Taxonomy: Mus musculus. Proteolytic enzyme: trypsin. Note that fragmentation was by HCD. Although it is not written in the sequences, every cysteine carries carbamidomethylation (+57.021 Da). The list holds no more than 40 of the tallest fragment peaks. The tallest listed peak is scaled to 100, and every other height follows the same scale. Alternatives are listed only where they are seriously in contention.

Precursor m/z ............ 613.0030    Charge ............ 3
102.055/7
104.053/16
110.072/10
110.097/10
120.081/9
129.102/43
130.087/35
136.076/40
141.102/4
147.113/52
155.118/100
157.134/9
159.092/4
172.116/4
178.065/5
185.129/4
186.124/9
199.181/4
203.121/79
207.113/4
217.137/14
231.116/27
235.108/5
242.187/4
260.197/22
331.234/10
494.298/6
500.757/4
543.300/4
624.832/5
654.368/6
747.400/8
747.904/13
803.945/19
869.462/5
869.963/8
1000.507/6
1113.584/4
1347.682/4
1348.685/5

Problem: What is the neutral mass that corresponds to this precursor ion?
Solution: 1835.987 Da, which is the difference m/z − 1.00728 multiplied by 3.

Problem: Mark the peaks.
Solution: 147.11 = y_1 +K, 260.20 = y_2 +I, 331.23 = y_3 +A, 494.30 = y_4 +Y, 654.37 = y_11++, 747.40 = y_13++ +AD, 803.95 = y_14++ +L, 869.46 = y_15++ +M, 231.12 = b_2 +VM, 129.10 = y_1-H2O, 130.09 = y_1-NH3, 242.19 = y_2-H2O, 203.12 = a_2, 157.13 = int LA-CO, 185.13 = int LA, 186.12 = int KG, 207.11 = int YA-CO, 235.11 = int YA, 102.06 = imm. E, 104.05 = imm. M, 136.08 = imm. Y, 747.90 = y_13++ 13C, 869.96 = y_15++ 13C

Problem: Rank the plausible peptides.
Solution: VMLADRKGTEELYAIK - 99%

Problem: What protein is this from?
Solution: Protein kinase C alpha type (Prkca, P20444), residues 353 to 368.

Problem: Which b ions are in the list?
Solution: b2.

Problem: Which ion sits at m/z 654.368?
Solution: The ion observed at m/z 654.368 is y_11++. It represents the last 11 residues (RKGTEELYAIK), charge 2+.

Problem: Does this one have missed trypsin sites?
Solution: Missed sites: 2, after R6 and K7.